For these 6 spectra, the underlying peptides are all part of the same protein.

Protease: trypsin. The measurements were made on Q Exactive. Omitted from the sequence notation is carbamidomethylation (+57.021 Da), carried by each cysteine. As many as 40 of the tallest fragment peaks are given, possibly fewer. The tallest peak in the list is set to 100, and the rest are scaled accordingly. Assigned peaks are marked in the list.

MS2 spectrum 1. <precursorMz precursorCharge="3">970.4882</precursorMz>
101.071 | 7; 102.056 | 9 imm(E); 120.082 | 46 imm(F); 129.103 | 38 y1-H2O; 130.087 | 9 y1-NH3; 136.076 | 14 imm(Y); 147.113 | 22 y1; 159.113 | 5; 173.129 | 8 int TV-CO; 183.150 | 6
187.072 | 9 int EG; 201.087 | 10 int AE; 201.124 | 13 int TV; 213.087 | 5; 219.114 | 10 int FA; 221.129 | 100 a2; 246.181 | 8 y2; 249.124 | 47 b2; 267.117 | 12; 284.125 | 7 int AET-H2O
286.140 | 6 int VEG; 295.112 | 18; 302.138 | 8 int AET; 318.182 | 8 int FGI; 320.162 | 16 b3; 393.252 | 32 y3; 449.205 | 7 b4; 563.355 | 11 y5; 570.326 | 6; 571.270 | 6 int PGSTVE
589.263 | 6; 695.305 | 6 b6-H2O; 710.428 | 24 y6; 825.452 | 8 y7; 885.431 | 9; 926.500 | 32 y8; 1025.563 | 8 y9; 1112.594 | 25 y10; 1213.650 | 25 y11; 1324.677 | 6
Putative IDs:
* TFAETYKPGSTVEGEVTSVTDFGIFVK (very high, 99%)

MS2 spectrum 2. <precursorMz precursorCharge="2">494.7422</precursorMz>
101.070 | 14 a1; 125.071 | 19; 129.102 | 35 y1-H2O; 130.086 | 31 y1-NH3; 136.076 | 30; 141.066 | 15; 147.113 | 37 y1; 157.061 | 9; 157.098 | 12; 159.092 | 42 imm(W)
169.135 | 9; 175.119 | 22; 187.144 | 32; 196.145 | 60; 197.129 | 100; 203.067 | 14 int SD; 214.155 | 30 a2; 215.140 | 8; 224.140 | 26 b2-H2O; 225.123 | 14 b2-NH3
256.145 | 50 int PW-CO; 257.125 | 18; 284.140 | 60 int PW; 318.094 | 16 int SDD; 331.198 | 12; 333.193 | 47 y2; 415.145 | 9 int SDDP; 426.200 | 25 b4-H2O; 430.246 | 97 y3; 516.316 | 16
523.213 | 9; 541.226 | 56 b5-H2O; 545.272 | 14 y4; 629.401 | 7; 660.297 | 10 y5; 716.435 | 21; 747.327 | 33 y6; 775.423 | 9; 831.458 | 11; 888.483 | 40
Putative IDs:
* QLSDDPWK (very high, 99%)

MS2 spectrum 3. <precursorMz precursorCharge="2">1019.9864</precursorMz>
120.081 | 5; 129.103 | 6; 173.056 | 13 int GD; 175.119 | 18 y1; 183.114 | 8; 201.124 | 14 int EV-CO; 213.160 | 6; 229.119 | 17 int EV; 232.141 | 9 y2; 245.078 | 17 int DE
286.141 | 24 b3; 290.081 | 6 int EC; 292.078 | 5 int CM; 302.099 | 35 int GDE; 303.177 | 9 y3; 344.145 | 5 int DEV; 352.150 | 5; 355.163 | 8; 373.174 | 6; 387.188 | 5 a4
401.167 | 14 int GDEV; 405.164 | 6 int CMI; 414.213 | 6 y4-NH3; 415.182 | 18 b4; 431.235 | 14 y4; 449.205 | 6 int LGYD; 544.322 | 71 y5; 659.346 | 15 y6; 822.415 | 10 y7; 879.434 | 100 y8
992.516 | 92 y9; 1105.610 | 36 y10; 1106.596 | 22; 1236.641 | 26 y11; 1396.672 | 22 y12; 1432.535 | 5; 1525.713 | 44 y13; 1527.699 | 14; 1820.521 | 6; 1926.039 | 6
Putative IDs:
* IGDEVECMILGYDIQAGR (very high, 99%)

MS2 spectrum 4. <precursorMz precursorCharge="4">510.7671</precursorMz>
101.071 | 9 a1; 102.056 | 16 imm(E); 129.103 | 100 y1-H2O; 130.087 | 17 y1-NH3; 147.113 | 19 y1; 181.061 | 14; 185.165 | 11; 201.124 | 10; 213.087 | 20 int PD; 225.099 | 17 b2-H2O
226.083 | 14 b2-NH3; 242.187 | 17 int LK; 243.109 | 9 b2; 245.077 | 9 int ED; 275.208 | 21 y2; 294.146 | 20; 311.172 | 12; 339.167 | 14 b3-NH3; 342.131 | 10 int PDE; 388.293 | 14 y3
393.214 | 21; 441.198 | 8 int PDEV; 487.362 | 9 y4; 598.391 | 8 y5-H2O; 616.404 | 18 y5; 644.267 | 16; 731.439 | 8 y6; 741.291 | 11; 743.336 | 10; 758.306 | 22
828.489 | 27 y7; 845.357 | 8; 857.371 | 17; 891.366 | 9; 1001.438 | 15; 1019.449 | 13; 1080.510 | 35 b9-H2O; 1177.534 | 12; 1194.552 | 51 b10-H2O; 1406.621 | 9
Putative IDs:
* QNLVENREDNPDEVLKK (very high, 99%)

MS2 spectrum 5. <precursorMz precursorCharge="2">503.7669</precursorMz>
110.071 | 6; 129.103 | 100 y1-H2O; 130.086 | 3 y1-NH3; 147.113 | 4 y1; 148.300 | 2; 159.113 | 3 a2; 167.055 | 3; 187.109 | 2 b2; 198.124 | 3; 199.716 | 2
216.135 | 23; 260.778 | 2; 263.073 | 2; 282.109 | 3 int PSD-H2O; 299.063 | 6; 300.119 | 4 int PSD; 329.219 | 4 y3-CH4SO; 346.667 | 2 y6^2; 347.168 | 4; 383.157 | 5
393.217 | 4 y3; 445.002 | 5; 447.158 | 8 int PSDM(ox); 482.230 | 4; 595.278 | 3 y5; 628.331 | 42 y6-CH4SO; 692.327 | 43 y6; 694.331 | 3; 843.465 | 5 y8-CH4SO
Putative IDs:
* VSKPSDM(ox)VK (very high, 99%)

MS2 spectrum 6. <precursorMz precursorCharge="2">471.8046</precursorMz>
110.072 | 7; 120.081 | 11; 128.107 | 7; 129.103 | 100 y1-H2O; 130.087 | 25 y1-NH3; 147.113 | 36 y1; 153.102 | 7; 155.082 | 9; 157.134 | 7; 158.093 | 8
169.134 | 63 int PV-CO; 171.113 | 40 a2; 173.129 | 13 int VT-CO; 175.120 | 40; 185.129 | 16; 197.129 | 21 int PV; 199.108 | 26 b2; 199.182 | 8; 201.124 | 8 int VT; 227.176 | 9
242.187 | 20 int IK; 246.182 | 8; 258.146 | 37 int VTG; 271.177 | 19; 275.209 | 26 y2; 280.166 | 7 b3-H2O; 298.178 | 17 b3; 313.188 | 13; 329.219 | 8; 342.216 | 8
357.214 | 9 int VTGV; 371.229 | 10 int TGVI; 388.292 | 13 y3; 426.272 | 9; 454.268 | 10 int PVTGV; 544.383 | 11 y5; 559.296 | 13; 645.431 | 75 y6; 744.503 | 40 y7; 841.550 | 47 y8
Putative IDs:
* TPVTGVIKK (very high, 99%)

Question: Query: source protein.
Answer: Cytidylate kinase (cmk, A0AA87NSD3, Treponema medium).

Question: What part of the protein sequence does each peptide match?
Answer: TPVTGVIKK (340-348), VSKPSDMVK (555-563), IGDEVECMILGYDIQAGR (564-581), QLSDDPWK (675-682), TFAETYKPGSTVEGEVTSVTDFGIFVK (683-709), QNLVENREDNPDEVLKK (721-737).

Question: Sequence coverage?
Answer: Covered residues: 88/801 (11%).